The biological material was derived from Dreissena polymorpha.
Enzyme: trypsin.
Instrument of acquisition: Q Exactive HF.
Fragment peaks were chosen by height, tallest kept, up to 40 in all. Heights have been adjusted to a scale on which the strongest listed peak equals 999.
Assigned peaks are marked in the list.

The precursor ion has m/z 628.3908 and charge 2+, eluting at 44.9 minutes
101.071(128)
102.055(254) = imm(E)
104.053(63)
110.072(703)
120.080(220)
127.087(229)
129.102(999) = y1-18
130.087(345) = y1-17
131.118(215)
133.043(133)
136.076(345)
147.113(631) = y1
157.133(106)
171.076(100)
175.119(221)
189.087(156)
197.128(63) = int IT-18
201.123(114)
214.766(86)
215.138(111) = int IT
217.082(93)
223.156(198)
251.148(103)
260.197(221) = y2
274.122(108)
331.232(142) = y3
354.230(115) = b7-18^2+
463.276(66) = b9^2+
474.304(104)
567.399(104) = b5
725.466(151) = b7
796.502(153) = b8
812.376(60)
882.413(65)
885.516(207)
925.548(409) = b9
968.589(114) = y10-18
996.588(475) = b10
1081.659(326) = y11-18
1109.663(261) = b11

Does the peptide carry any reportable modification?
No.

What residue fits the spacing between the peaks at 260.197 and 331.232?
The two peaks differ by 71.035; this matches alanine (A), residue mass 71.037.

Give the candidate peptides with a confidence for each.
1. RIIAITGAEALK | 99%

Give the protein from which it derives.
Alanine--tRNA ligase (DPMN_169393, A0A9D4DV47), residues 588 to 599.

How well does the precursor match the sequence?
The calculated m/z equals 628.3903; accordingly, the error equals +0.9 ppm.

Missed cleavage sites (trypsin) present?
The count is 1, after R1.